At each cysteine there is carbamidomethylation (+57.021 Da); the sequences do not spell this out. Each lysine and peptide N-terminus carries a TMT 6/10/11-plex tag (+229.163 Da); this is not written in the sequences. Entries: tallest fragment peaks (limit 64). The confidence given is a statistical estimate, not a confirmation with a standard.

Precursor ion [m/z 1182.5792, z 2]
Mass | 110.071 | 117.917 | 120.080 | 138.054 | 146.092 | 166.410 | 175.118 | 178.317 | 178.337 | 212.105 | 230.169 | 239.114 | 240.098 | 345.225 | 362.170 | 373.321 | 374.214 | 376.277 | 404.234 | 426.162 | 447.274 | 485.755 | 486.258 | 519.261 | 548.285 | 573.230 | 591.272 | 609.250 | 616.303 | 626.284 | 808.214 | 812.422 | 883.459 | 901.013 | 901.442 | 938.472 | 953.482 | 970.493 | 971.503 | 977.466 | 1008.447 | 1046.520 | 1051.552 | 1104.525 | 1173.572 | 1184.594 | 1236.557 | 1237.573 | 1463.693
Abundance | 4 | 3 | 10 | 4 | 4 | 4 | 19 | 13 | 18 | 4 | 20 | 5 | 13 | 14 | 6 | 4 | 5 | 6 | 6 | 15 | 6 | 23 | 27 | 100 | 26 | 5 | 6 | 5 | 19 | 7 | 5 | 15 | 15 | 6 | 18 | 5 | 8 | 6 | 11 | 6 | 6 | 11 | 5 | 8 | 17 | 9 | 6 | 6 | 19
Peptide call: SSDPLGDTASNLGSAVDELMR
Posterior probability: 90%
Formula: C94[13C]4H163N26[15N]O38S; Calculated mass: 2363.1478 Da; Cleavages seen: 7 of 20; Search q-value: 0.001; Protein: E3 ubiquitin-protein ligase HUWE1 (HUWE1, Q7Z6Z7); Location: 648-668; Protein's organism: Homo sapiens
Fragment assignments: 175.118 -> y1+; 230.169 -> intact tag; 404.234 -> b2+; 519.261 -> b3+; 548.285 -> y4+; 616.303 -> b4+; 901.442 -> b7+; 977.466 -> y9+; 1173.572 -> precursor-H2O++; 1463.693 -> y14+

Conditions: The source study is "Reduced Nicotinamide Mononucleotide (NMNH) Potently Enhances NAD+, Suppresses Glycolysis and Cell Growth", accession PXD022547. The sample was taken from Homo sapiens. The sample: material: cultured cells. The enzyme used for digestion was trypsin. Fragmentation by HCD; spectra measured on Orbitrap Fusion Lumos.